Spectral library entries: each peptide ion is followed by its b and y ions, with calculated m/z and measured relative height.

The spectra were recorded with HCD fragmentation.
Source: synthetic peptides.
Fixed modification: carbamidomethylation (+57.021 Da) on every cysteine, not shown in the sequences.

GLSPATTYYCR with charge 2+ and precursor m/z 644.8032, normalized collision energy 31
171.113 41 b2
175.119 7 y1
258.145 17 b3
335.150 6 y2
426.235 2 b5
498.213 31 y3
516.234 84 y8(2+)
559.750 18 y9(2+)
661.276 41 y4
762.324 52 y5
863.372 100 y6
934.409 65 y7
1031.462 88 y8
1118.494 22 y9

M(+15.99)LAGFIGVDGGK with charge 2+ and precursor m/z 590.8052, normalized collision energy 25
147.113 1 y1
204.134 2 y2
261.127 62 b2
261.156 8 y3
332.164 43 b3
376.183 27 y4
389.185 6 b4
460.745 2 y10(2+)
475.251 4 y5
532.273 37 y6
536.254 11 b5
645.357 27 y7
649.338 9 b6
706.359 2 b7
792.425 14 y8
805.428 3 b8
849.446 86 y9
920.484 100 y10
1033.568 8 y11

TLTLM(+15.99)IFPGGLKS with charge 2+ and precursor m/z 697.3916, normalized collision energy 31
215.139 55 b2
234.145 16 y2
316.187 25 b3
404.250 2 y4
429.271 5 b4
461.272 6 y5
483.260 14 y9(2+)
539.802 9 y10(2+)
558.325 100 y6
576.306 6 b5
590.326 5 y11(2+)
689.390 4 b6
705.393 51 y7
818.477 45 y8
836.459 2 b7
965.512 53 y9
1047.554 3 b10
1078.597 23 y10
1179.644 35 y11

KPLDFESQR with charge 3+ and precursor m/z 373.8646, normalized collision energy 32
175.119 59 y1
195.608 2 y3(2+)
226.155 19 b2
303.178 16 y2
339.239 16 b3
390.210 100 y3
454.266 44 b4
473.237 6 b8(2+)
519.252 19 y4
601.334 27 b5
666.321 2 y5
730.377 1 b6

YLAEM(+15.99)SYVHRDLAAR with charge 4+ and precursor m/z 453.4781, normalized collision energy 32
175.119 16 y1
277.155 14 b2
280.160 2 y7(3+)
317.193 3 y3
348.192 2 b3
351.206 14 y6(2+)
367.537 2 y9(3+)
419.736 41 y7(2+)
430.277 23 y4
445.559 3 y11(3+)
469.270 53 y8(2+)
477.234 2 b4
488.574 3 y12(3+)
512.253 10 y13(3+)
545.304 7 y5
549.947 2 y14(3+)
550.802 35 y9(2+)
594.318 100 y10(2+)
667.835 50 y11(2+)
732.357 24 y12(2+)
767.875 15 y13(2+)

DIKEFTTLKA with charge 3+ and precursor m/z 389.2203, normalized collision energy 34
216.644 4 y4(2+)
218.150 100 y2
229.118 12 b2
243.632 1 b4(2+)
267.168 2 y5(2+)
331.234 31 y3
357.213 8 b3
432.282 38 y4
486.256 34 b4
533.329 11 y5
633.324 11 b5
680.398 3 y6
809.440 3 y7

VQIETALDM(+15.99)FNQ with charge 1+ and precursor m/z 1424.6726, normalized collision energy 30
147.076 12 y1
228.134 100 b2
261.119 43 y2
341.218 43 b3
408.188 29 y3
470.261 37 b4
555.223 25 y4
571.309 24 b5
642.346 78 b6
670.250 12 y5
755.430 29 b7
783.334 23 y6
854.371 20 y7
870.457 37 b8
955.419 9 y8
1017.492 23 b9

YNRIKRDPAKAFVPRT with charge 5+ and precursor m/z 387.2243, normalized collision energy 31
120.066 1 y1
187.113 8 y3(2+)
217.611 1 b3(2+)
276.167 5 y2
277.836 1 b6(3+)
278.114 1 b2
316.179 25 b7(3+)
372.209 1 b9(3+)
373.219 100 y3
409.748 1 y7(2+)
414.907 2 b10(3+)
416.251 1 b6(2+)
434.215 1 b3
438.586 7 b11(3+)
445.266 1 y8(2+)
462.605 1 y12(3+)
472.288 8 y4
473.764 14 b7(2+)
487.609 4 b12(3+)
493.793 3 y9(2+)
500.300 1 y13(3+)
547.299 1 b4
557.809 4 b9(2+)
619.356 6 y5
621.857 9 b10(2+)
657.375 5 b11(2+)
690.393 4 y6
730.910 1 b12(2+)
818.488 1 y7
889.525 1 y8
946.522 1 b7

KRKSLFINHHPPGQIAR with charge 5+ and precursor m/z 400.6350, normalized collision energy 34
175.119 87 y1
180.124 2 y3(2+)
246.156 100 y2
285.203 4 b2
307.211 4 b5(2+)
321.190 3 y6(2+)
359.240 60 y3
369.716 4 y7(2+)
380.745 19 b6(2+)
421.247 11 b10(3+)
437.287 8 b7(2+)
453.598 3 b11(3+)
487.299 8 y4
504.956 11 b13(3+)
544.320 7 y5
562.838 46 b9(2+)
613.414 4 b5
624.355 16 y16(3+)
631.367 29 b10(2+)
641.373 4 y6
679.894 3 b11(2+)
738.426 3 y7
760.483 5 b6
987.610 7 b8
1124.669 5 b9

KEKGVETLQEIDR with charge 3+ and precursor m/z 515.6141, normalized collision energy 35
175.119 45 y1
258.145 5 b2
290.146 17 y2
330.669 4 y5(2+)
336.190 3 b6(2+)
386.240 5 b3
386.714 8 b7(2+)
387.211 3 y6(2+)
403.230 39 y3
443.256 7 b8(2+)
443.261 7 b4
532.273 82 y4
542.330 8 b5
628.348 3 b11(2+)
660.331 100 y5
671.372 13 b6
772.420 23 b7
773.415 25 y6
874.463 13 y7
885.504 11 b8

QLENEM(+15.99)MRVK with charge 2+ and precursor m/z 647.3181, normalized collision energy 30
147.113 41 y1
242.150 24 b2
462.225 39 y7(2+)
526.747 26 y8(2+)
583.289 27 y9(2+)
680.358 62 y5
923.444 27 y7
1052.486 100 y8

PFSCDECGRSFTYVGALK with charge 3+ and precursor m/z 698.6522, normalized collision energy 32
147.113 64 y1
244.166 7 y5(2+)
245.128 45 b2
260.197 29 y2
331.234 8 y3
332.160 9 b3
388.255 28 y4
487.324 7 y5
599.833 4 y11(2+)
679.848 6 y12(2+)
722.785 12 b12(2+)
744.369 26 y13(2+)
751.435 5 y7
801.883 13 y14(2+)
804.316 7 b13(2+)
881.898 29 y15(2+)
925.414 100 y16(2+)
998.948 65 y17(2+)

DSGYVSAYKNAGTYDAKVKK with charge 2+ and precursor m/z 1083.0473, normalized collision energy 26
147.113 4 y1
260.088 4 b3
275.208 20 y2
374.276 19 y3
423.151 29 b4
502.371 9 y4
522.219 14 b5
573.408 45 y5
609.251 11 b6
680.289 11 b7
778.925 8 y14(2+)
822.441 27 y15(2+)
843.352 13 b8
871.975 17 y16(2+)
896.413 6 b17(2+)
945.947 56 b18(2+)
953.507 7 y17(2+)
982.018 11 y18(2+)
1009.995 100 b19(2+)
1025.534 58 y19(2+)
1080.605 13 y10
1085.490 8 b10
1156.527 11 b11
1194.648 33 y11
1322.743 19 y12
1485.806 16 y13
1556.843 8 y14
1592.686 15 b15
1643.875 13 y15

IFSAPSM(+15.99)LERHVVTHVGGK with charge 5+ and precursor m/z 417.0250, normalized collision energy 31
131.081 100 y3(2+)
147.113 24 y1
180.616 1 y4(2+)
204.134 18 y2
249.145 5 y5(2+)
261.156 76 y3
261.160 76 b2
299.669 6 y6(2+)
349.203 5 y7(2+)
360.224 45 y4
363.881 1 y10(3+)
398.737 4 y8(2+)
419.229 2 b4
444.590 4 y12(3+)
467.267 5 y9(2+)
493.601 2 y13(3+)
497.283 14 y5
522.612 14 y14(3+)
545.317 9 y10(2+)
554.963 44 y15(3+)
574.792 8 b10(2+)
578.642 5 y16(3+)
598.331 36 y6
609.839 9 y11(2+)
643.322 4 b11(2+)
666.381 19 y12(2+)
697.399 28 y7
739.898 8 y13(2+)
783.414 23 y14(2+)
796.468 6 y8
831.941 8 y15(2+)
933.526 2 y9
1148.577 2 b10